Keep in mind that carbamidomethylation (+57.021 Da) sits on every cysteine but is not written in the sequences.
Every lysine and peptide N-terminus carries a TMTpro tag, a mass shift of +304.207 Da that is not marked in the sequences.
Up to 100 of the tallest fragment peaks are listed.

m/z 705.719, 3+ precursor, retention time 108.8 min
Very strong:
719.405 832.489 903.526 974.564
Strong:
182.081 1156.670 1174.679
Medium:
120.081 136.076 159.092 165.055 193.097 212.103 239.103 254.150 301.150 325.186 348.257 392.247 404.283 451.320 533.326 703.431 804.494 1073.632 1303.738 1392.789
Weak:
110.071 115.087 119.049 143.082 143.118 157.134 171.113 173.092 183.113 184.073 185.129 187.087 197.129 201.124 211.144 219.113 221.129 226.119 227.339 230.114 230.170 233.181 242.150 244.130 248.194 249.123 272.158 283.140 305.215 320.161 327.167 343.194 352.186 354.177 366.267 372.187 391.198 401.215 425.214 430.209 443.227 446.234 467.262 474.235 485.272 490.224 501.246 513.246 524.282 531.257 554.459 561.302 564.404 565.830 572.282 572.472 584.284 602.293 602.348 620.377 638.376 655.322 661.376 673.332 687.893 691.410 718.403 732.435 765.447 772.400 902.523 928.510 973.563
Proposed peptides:
1. VEWIAAVTFAAGTAALGY (99%)
Modified residues: only the fixed ones; Chemical formula: C94[13C]7H152N20[15N]2O27; Share of listed intensity explained: 78%; Bonds covered: 12 of 17; From protein: CDGSH iron-sulfur domain-containing protein 1 (Cisd1, B0K020); Species: Rattus norvegicus; Measured neutral mass: 2114.135 Da; Peptide ends: one end was not made by the enzyme; Residues the ladder does not order: F9-A10, A11-A15
Marked peaks: [(182.081, "y(1)"), (239.103, "y(2)"), (352.186, "y(3)"), (404.283, "b(1)"), (533.326, "b(2)"), (719.405, "b(3)"), (832.489, "b(4)"), (903.526, "b(5)"), (974.564, "b(6)"), (1073.632, "b(7)"), (1174.679, "b(8)"), (1392.789, "b(10)"), (1156.670, "b(8)-H2O"), (1303.738, "b(9)-H2O"), (691.410, "a(3)"), (804.494, "a(4)"), (115.087, "int(AA-CO)"), (143.082, "int(AA)"), (143.118, "int(AV-CO)"), (157.134, "int(IA-CO)"), (171.113, "int(AV)"), (173.092, "int(TA)"), (183.113, "int(VT-H2O)"), (185.129, "int(IA)"), (201.124, "int(VT)"), (212.103, "int(AGT-H2O)"), (219.113, "int(FA)"), (221.129, "int(TF-CO)"), (226.119, "int(TAA-H2O)"), (230.114, "int(AGT)"), (242.150, "int(AAV)"), (244.130, "int(TAA)"), (249.123, "int(TF)"), (301.150, "int(AAGT)"), (320.161, "int(TFA)"), (391.198, "int(TFAA)"), (120.081, "imm F"), (136.076, "imm Y"), (159.092, "imm W"), (305.215, "whole tag")]

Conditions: The sample was obtained from Rattus norvegicus. Experimental condition: material: hippocampus; time: aged (70 weeks old at start); tmt mix: ethanol gavage and water gavage rats; fraction: 3. Digestion: trypsin. Instrument used: Q Exactive HF.